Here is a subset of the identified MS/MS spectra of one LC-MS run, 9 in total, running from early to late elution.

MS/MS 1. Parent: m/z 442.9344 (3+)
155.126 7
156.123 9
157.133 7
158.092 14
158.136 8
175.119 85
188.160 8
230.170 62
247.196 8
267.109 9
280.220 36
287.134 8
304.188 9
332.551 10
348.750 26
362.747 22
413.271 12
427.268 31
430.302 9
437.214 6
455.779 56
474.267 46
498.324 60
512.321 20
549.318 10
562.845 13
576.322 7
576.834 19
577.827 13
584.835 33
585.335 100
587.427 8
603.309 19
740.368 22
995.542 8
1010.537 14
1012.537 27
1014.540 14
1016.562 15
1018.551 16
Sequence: (+229.16)-K(+229.16)HEGLER
ID confidence: 99%
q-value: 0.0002 | Species: Homo sapiens | Observed mass: 1325.781 Da | Residues whose order the peaks leave open: none
Fragment matches: 175.12 = y1 +R | 474.27 = y4 +GLE | 603.31 = y5 +E | 740.37 = y6 +H | 587.43 = b1 +(+229.16)-K(+229.16) | 362.75 = b2 2+ +H | 427.27 = b3 2+ +E | 455.78 = b4 2+ +G | 512.32 = b5 2+ +L | 158.09 = y1-NH3 | 287.13 = y2-NH3 | 437.21 = int(HEGL) | 230.17 = cleaved tag

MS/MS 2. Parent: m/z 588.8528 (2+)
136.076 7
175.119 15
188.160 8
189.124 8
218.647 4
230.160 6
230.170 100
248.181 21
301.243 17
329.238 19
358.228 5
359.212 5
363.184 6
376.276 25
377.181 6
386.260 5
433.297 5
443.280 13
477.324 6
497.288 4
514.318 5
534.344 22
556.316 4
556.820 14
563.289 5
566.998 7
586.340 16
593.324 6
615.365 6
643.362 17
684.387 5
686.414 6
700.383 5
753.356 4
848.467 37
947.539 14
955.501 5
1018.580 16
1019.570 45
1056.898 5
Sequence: (+229.16)-VGGAEGTK(+229.16)
ID confidence: 99%
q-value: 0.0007 | Observed mass: 1175.691 Da | Residues whose order the peaks leave open: none
Fragment matches: 376.28 = y1 +K(+229.16) | 477.32 = y2 +T | 534.34 = y3 +G | 848.47 = y7 | 329.24 = b1 +(+229.16)-V | 386.26 = b2 +G | 443.28 = b3 +G | 514.32 = b4 +A | 643.36 = b5 +E | 700.38 = b6 +G | 301.24 = a1 | 615.37 = a5 | 230.17 = cleaved tag

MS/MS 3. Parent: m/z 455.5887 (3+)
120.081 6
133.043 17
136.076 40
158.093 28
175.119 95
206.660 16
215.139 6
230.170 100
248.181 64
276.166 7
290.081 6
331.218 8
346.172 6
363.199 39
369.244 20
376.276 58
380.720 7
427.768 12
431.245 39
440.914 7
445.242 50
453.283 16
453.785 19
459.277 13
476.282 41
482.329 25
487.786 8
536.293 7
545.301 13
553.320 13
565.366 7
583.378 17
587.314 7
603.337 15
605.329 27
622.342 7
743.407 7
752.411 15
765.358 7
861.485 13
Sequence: (+229.16)-RLTC(+57.02)EISTR
ID confidence: 99%
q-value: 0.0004 | Species: Homo sapiens | Observed mass: 1363.744 Da | Residues whose order the peaks leave open: R1-T3
Fragment matches: 175.12 = y1 +R | 276.17 = y2 +T | 363.20 = y3 +S | 476.28 = y4 +I | 605.33 = y5 +E | 765.36 = y6 +C(+57.02) | 380.72 = b4 2+ | 445.24 = b5 2+ +E | 545.30 = b7 2+ +IS | 158.09 = y1-NH3 | 346.17 = y3-NH3 | 587.31 = y5-H2O | 482.33 = b2-NH3 | 583.38 = b3-NH3 | 743.41 = b4-NH3 | 536.29 = b7-H2O 2+ | 215.14 = int(LT) | 290.08 = int(C(+57.02)E) | 133.04 = Imm-C(cam) | 230.17 = cleaved tag

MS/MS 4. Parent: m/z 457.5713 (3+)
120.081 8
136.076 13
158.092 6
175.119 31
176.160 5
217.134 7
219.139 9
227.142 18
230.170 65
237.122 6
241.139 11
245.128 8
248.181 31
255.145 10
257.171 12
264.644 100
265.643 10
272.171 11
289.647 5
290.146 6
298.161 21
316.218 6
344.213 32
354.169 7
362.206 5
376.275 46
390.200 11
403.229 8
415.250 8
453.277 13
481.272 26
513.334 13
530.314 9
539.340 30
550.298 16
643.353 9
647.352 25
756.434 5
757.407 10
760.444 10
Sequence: (+229.16)-NHNEPFLDR
ID confidence: 99%
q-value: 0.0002 | Species: Homo sapiens | Observed mass: 1369.692 Da | Residues whose order the peaks leave open: none
Fragment matches: 175.12 = y1 +R | 290.15 = y2 +D | 403.23 = y3 +L | 550.30 = y4 +F | 647.35 = y5 +P | 344.21 = b1 +(+229.16)-N | 481.27 = b2 +H | 241.14 = b2 2+ | 298.16 = b3 2+ +N | 158.09 = y1-NH3 | 289.65 = b3-NH3 2+ | 354.17 = b4-NH3 2+ | 316.22 = a1 | 453.28 = a2 | 120.08 = Imm-F | 230.17 = cleaved tag

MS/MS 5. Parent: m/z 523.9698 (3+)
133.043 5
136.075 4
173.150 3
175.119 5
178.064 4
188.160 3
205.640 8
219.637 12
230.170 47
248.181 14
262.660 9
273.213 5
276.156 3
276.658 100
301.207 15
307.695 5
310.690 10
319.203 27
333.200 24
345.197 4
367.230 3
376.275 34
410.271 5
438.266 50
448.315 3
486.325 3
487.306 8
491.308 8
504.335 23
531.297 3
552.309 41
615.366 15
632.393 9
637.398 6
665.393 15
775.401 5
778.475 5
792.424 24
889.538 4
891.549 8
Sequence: (+229.16)-AHNLLC(+57.02)QQK(+229.16)
ID confidence: 99%
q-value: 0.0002 | Species: Homo sapiens | Observed mass: 1568.888 Da | Residues whose order the peaks leave open: none
Fragment matches: 376.28 = y1 +K(+229.16) | 504.34 = y2 +Q | 632.39 = y3 +Q | 792.42 = y4 +C(+57.02) | 301.21 = b1 +(+229.16)-A | 438.27 = b2 +H | 219.64 = b2 2+ | 552.31 = b3 +N | 276.66 = b3 2+ | 665.39 = b4 +L | 333.20 = b4 2+ | 778.48 = b5 +L | 486.33 = y2-H2O | 487.31 = y2-NH3 | 615.37 = y3-NH3 | 775.40 = y4-NH3 | 273.21 = a1 | 410.27 = a2 | 637.40 = a4 | 133.04 = Imm-C(cam) | 230.17 = cleaved tag

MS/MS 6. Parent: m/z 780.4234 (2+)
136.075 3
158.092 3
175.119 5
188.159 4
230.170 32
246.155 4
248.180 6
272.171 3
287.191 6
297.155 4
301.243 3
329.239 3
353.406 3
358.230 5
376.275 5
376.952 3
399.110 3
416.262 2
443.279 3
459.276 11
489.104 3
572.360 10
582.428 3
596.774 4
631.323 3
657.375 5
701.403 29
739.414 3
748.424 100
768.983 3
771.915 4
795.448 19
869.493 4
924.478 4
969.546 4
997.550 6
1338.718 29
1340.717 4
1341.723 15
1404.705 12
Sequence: (+229.16)-GATLEPAQLGM(+15.99)AR
ID confidence: 99%
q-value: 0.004 | Species: Homo sapiens | Observed mass: 1558.832 Da | Residues whose order the peaks leave open: P6-A7, L9-M11
Fragment matches: 175.12 = y1 +R | 246.16 = y2 +A | 287.19 = b1 +(+229.16)-G | 358.23 = b2 +A | 459.28 = b3 +T | 572.36 = b4 +L | 701.40 = b5 +E | 869.49 = b7 +PA | 997.55 = b8 +Q | 158.09 = y1-NH3 | 795.45 = y8-CH4SO | 748.42 = precursor-CH4SO 2+ | 771.92 = precursor-NH3 2+ | 297.16 = int(PAQ) | 230.17 = cleaved tag

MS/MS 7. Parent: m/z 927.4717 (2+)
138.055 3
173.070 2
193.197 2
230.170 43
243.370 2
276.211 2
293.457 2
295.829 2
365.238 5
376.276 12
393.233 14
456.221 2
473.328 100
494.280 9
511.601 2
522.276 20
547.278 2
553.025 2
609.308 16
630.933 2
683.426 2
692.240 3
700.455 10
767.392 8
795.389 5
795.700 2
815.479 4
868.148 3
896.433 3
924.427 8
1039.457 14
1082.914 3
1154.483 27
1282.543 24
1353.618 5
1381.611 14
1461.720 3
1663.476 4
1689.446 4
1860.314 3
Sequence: (+229.16)-YESWEDDQVPK(+229.16)
ID confidence: 99%
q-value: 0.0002 | Species: Homo sapiens | Observed mass: 1852.929 Da | Residues whose order the peaks leave open: none
Fragment matches: 376.28 = y1 +K(+229.16) | 473.33 = y2 +P | 700.46 = y4 +QV | 815.48 = y5 +D | 393.23 = b1 +(+229.16)-Y | 522.28 = b2 +E | 609.31 = b3 +S | 795.39 = b4 +W | 924.43 = b5 +E | 1039.46 = b6 +D | 1154.48 = b7 +D | 1282.54 = b8 +Q | 1381.61 = b9 +V | 683.43 = y4-NH3 | 365.24 = a1 | 494.28 = a2 | 767.39 = a4 | 896.43 = a5 | 1353.62 = a9 | 230.17 = cleaved tag

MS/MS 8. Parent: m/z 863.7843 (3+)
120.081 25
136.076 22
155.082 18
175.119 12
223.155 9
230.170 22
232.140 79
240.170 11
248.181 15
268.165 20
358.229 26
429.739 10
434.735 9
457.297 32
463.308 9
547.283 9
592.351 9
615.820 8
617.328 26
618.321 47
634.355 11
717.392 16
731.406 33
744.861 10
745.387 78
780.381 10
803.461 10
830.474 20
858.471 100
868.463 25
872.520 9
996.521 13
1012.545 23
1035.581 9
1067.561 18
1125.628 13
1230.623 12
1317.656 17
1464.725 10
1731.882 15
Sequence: (+229.16)-QVC(+57.02)QLPGLFSYAQHIASIDGR
ID confidence: 99%
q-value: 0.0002 | Species: Homo sapiens | Observed mass: 2588.331 Da | Residues whose order the peaks leave open: P6-G7, S17-D19
Fragment matches: 175.12 = y1 +R | 232.14 = y2 +G | 547.28 = y5 +SID | 618.32 = y6 +A | 731.41 = y7 +I | 868.46 = y8 +H | 434.74 = y8 2+ | 996.52 = y9 +Q | 1067.56 = y10 +A | 1230.62 = y11 +Y | 615.82 = y11 2+ | 1317.66 = y12 +S | 1464.73 = y13 +F | 1731.88 = y16 +PGL | 358.23 = b1 +(+229.16)-Q | 457.30 = b2 +V | 617.33 = b3 +C(+57.02) | 745.39 = b4 +Q | 858.47 = b5 +L | 1012.55 = b7 +PG | 1125.63 = b8 +L | 717.39 = a4 | 830.47 = a5 | 155.08 = int(PG) | 268.17 = int(LPG) | 120.08 = Imm-F | 136.08 = Imm-Y | 230.17 = cleaved tag

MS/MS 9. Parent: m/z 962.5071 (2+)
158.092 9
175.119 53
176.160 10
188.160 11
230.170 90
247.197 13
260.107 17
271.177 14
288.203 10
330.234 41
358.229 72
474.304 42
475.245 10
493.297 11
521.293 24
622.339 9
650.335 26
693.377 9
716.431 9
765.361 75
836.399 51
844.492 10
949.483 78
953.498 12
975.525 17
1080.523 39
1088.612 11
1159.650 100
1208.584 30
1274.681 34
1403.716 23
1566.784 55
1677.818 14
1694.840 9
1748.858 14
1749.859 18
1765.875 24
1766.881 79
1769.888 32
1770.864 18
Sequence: (+229.16)-QYEDALMQLESVLR
ID confidence: 99%
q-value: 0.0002 | Species: Homo sapiens | Observed mass: 1923.000 Da | Residues whose order the peaks leave open: L9-E10, S11-V12
Fragment matches: 175.12 = y1 +R | 288.20 = y2 +L | 474.30 = y4 +SV | 716.43 = y6 +LE | 844.49 = y7 +Q | 975.53 = y8 +M | 1088.61 = y9 +L | 1159.65 = y10 +A | 1274.68 = y11 +D | 1403.72 = y12 +E | 1566.78 = y13 +Y | 358.23 = b1 +(+229.16)-Q | 521.29 = b2 +Y | 650.34 = b3 +E | 765.36 = b4 +D | 836.40 = b5 +A | 949.48 = b6 +L | 1080.52 = b7 +M | 1208.58 = b8 +Q | 158.09 = y1-NH3 | 271.18 = y2-NH3 | 330.23 = a1 | 493.30 = a2 | 622.34 = a3 | 953.50 = precursor-H2O 2+ | 260.11 = int(MQ) | 230.17 = cleaved tag

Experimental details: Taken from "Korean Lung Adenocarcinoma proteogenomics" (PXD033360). Organism: Homo sapiens. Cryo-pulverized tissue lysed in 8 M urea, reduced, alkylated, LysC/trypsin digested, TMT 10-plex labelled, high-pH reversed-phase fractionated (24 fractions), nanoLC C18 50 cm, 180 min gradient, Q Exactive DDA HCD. The sample: material: lung tissue; clinical group: never-smoker lung adenocarcinoma without EGFR or ALK alteration; extract: tryptic peptides, high-pH reversed-phase fraction, global proteome; fraction: 16. Peptides were produced with trypsin as the protease. Fragmentation was carried out by HCD, with Q Exactive as the instrument.